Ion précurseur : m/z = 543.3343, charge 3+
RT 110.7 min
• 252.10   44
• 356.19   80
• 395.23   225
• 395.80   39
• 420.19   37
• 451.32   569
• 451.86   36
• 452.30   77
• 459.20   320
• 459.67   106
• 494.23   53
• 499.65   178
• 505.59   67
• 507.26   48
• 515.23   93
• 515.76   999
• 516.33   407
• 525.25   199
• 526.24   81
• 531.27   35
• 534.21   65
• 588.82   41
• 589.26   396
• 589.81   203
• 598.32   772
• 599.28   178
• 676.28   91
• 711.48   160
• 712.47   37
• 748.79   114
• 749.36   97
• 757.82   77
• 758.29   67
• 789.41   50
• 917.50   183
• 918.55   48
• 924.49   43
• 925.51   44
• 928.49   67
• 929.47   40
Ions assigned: 451.32 = y1 +K[TMTpro], 598.32 = y2 +F, 711.48 = y3 +L, 356.19 = y3(2+), 420.19 = y4(2+) +Q, 676.28 = b3 +[TMTpro]-LEE, 789.41 = b4 +L, 395.23 = b4(2+), 917.50 = b5 +Q, 459.20 = b5(2+), 515.76 = b6(2+) +L, 589.26 = b7(2+) +F, 599.28 = y2 M+1, 712.47 = y3 M+1, 918.55 = b5 M+1
Likeliest peptide: [TMTpro]-LEELQLFK[TMTpro] - 50%; else [TMTpro]-LEELQIFK[TMTpro] - 50%
Mass alone cannot separate the I and L versions.
Precursor neutral mass: 1626.981 Da

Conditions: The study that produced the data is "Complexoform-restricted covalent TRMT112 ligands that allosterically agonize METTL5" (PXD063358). The sample derives from Homo sapiens. Sample conditions: strain: Ramos; material: cells; extract: streptavidin enrichment of probe-labelled proteins (protein-directed ABPP); method: TMT multiplex, MS3, Orbitrap; multiplexed conditions: DMSO or competitors FWG-1A, FWG-1B, FWG-2A, FWG-2B (50 µM, 3 h) followed by alkyne probes FWG-3A, FWG-3B, FWG-4A, FWG-4B (10 µM, 1 h); fraction: 08. Peptides were generated by digestion with trypsin. Fragmentation = CID. Fragments were measured at unit resolution, so match them within 0.5 m/z.